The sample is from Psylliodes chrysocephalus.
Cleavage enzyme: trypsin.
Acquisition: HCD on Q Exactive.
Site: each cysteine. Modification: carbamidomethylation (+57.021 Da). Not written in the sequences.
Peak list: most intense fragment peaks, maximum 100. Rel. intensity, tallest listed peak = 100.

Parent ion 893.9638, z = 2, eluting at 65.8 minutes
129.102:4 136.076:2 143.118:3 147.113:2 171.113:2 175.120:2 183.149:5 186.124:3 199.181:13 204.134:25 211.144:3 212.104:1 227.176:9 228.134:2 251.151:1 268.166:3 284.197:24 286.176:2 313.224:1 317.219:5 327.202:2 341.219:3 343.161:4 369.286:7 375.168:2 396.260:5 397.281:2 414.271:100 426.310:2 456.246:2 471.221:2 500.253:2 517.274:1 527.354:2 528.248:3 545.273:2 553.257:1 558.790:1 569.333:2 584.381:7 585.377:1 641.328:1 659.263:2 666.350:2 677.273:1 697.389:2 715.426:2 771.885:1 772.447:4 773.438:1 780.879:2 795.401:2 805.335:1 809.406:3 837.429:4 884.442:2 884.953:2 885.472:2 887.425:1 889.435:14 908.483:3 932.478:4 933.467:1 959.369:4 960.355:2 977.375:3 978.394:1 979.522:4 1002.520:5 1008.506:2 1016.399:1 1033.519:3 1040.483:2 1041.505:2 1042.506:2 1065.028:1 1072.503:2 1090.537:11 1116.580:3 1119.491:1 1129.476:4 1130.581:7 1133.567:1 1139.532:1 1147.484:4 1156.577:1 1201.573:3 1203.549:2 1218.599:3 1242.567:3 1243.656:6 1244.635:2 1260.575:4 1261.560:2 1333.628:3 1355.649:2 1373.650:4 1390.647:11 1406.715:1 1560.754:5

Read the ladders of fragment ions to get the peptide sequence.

With m/z 893.9638 and charge 2+, the precursor has a neutral mass of 1785.913 Da.

y ions read from the C-terminal end; the starting point is water plus a proton (19.018):
y1 147.113: +128.095 = K
y2 204.134: +57.021 = G
y3 317.219: +113.085 = L/I
y4 414.271: +97.052 = P
y5 527.354: +113.083 = L/I
y6 584.381: +57.027 = G
y7 715.426: +131.045 = M
y8 772.447: +57.021 = G
y9 932.478: +160.031 = C(+57.02)
y10 1033.519: +101.041 = T
y11 1090.537: +57.018 = G
y12 1218.599: +128.062 = Q
y13 1333.628: +115.029 = D
y14 1390.647: +57.019 = G
y16 1560.754: +170.107 = possibly A + V, or G + L/I
Last y -> MH+ (whole peptide): 226.17 = perhaps L/I + L/I

From the N-terminus, the b series, with one proton (1.007) as its origin:
b2 227.176: +226.169 = perhaps L/I + L/I
b3 284.197: +57.021 = G
b4 397.281: +113.084 = L/I
b6 569.333: +172.052 = possibly D + G
b7 697.389: +128.056 = Q
b ion 1072.503: +375.114 = a gap, not read here
b ion 1203.549: +131.046 = M
b ion 1260.575: +57.026 = G
b ion 1373.650: +113.075 = L/I

Combined: (226.169 Da)GLGDQGTCGMGLPLGK. These steps give only the mass of each gap. I and L are not distinguished.

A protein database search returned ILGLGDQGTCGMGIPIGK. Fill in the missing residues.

The gap of 226.169 is IL, calculated 226.168.
Whole peptide: calculated 1785.912 Da, measured 1785.913.

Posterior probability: 0.99
Ions assigned: 147.11 [y1], 204.13 [y2], 317.22 [y3], 414.27 [y4], 527.35 [y5], 584.38 [y6], 715.43 [y7], 772.45 [y8], 932.48 [y9], 1033.52 [y10], 1090.54 [y11], 1218.60 [y12], 1333.63 [y13], 1390.65 [y14], 1560.75 [y16], 780.88 [y16++], 837.43 [y17++], 227.18 [b2], 284.20 [b3], 397.28 [b4], 569.33 [b6], 697.39 [b7], 1072.50 [b11], 1203.55 [b12], 1260.58 [b13], 1373.65 [b14], 129.10 [y1-H2O], 186.12 [y2-H2O], 396.26 [y4-H2O], 1201.57 [y12-NH3], 1242.57 [b13-H2O], 1355.65 [b14-H2O], 199.18 [a2], 369.29 [a4], 884.95 [p-H2O++], 143.12 [int. LG-CO], 171.11 [int. LG], 183.15 [int. IP-CO], 211.14 [int. IP], 228.13 [int. GLG], 268.17 [int. GIP], 341.22 [int. LGLG], 343.16 [int. GLGD]